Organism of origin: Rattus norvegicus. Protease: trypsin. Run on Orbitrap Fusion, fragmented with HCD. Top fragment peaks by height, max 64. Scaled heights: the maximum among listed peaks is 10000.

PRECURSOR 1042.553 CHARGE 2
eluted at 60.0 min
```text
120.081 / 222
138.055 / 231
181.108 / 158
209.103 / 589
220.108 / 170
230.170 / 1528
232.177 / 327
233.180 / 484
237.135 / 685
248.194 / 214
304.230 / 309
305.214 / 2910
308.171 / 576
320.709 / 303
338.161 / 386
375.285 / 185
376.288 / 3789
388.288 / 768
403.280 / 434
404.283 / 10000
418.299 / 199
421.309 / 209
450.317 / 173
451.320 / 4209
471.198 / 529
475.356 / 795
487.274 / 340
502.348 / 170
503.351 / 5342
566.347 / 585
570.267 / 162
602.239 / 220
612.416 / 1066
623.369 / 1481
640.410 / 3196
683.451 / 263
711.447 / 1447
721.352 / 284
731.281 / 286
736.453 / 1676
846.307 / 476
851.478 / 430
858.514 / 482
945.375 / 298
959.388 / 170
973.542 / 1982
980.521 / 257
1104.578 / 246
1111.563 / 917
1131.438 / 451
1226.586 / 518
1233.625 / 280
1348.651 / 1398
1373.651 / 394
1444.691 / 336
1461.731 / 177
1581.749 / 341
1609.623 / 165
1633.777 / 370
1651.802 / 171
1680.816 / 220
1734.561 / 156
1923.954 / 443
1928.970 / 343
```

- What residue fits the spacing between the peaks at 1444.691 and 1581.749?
  Peak-to-peak difference 137.058; matches histidine (H), residue mass 137.059.

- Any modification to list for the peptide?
  Yes, the peptide is modified: a TMTpro tag on the N-terminus and a TMTpro tag on K13.

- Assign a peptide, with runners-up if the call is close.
  [TMTpro]-VVHAFDMEDLGDK[TMTpro] (prob. 0.99)

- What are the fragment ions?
  120.081 (F immonium), 181.108 (internal HA-CO), 209.103 (internal HA), 237.135 (internal VH), 305.214 (tag ion), 308.171 (internal VHA), 376.288 (a1), 404.283 (b1), 451.320 (y1), 471.198 (internal HAFD), 475.356 (a2), 487.274 (b6++), 503.351 (b2), 566.347 (y2), 612.416 (a3), 623.369 (y3), 640.410 (b3), 683.451 (a4), 711.447 (b4), 736.453 (y4), 851.478 (y5), 858.514 (b5), 973.542 (b6), 980.521 (y6), 1104.578 (b7), 1111.563 (y7), 1226.586 (y8), 1233.625 (b8), 1348.651 (b9), 1373.651 (y9), 1444.691 (y10), 1461.731 (b10), 1581.749 (y11), 1633.777 (b12), 1680.816 (y12)

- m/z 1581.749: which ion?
  Ion: y11. m/z: 1581.749. Corresponds to the last 11 residues (HAFDMEDLGDK), charge 1+.

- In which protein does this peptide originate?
  CDGSH iron-sulfur domain-containing protein 1 (Cisd1, B0K020), residues 56 to 68.

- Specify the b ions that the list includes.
  b1, b2, b3, b4, b5, b6, b7, b8, b9, b10 and b12.

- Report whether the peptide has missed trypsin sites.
  Zero missed sites.